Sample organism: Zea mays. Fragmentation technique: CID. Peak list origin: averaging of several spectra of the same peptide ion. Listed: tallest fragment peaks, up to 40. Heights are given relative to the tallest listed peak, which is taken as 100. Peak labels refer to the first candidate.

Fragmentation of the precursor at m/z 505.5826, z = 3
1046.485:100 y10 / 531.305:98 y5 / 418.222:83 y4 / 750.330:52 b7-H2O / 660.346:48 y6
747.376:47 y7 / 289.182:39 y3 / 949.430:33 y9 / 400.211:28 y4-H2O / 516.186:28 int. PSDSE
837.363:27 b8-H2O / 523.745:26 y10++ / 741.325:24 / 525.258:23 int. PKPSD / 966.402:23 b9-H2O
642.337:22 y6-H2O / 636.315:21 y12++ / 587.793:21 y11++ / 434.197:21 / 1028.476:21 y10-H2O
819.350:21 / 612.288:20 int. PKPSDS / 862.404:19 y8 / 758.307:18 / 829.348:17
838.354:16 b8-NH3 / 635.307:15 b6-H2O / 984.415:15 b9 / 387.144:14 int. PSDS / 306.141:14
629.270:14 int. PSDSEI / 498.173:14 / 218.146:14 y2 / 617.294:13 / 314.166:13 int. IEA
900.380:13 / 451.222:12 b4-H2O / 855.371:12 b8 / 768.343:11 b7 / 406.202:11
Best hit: ENPKPSDSEIEAAK
ID confidence: confident, 99%